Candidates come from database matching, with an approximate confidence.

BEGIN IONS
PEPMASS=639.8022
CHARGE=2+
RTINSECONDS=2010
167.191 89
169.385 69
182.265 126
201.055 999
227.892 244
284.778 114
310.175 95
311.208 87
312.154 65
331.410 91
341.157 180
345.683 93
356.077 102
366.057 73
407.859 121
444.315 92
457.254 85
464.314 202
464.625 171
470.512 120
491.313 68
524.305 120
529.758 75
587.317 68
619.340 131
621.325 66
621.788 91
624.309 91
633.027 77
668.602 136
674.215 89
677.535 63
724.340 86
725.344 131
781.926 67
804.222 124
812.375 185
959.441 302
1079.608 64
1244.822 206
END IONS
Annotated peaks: 725.34 [y6] | 812.38 [y7] | 959.44 [y8] | 529.76 [y9++] | 724.34 [b7-H2O]
Proposed peptide: GYVFSSTNFEK
Posterior probability: 85%
Chemical formula: C59H83N13O19 | Calculated monoisotopic mass: 1277.5928 Da | Precursor mass error: -2.3 ppm | Matched intensity: 14% | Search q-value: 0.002 | Observed mass: 1277.590 Da | Termini: one end was not made by the enzyme | Stretches of unproven order: G1-Y2, S6-K11

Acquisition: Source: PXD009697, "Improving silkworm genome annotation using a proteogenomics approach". The sample material stems from Bombyx mori. Enzyme: trypsin. Instrument for these spectra: LTQ Orbitrap.